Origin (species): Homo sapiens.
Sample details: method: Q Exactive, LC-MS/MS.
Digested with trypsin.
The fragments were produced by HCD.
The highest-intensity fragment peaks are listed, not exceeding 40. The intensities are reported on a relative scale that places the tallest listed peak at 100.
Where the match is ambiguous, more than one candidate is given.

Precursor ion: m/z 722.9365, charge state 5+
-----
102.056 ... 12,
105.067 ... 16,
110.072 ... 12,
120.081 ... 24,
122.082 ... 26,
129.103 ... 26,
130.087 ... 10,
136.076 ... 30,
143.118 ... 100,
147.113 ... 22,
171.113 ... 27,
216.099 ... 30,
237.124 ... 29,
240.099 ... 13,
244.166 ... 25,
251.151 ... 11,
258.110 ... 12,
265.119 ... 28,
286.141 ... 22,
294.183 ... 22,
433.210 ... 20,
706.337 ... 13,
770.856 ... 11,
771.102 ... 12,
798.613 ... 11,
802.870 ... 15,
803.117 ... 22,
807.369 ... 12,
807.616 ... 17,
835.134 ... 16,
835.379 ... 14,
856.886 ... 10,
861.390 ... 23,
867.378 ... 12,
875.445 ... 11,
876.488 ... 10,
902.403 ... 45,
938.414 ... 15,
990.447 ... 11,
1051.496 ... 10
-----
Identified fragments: 147.113 = y1 | 294.183 = y2 | 706.337 = y6 | 171.113 = b2 | 129.103 = y1-H2O | 130.087 = y1-NH3 | 861.390 = b15-H2O++ | 143.118 = a2 | 102.056 = imm E | 110.072 = imm H | 120.081 = imm F
Likeliest peptide: GISQEQMNEFRASFNHFDRDHSGTLGPEEFK [uncertain, 60%] or anything else [uncertain, 40%]
Precursor neutral mass: 3609.646 Da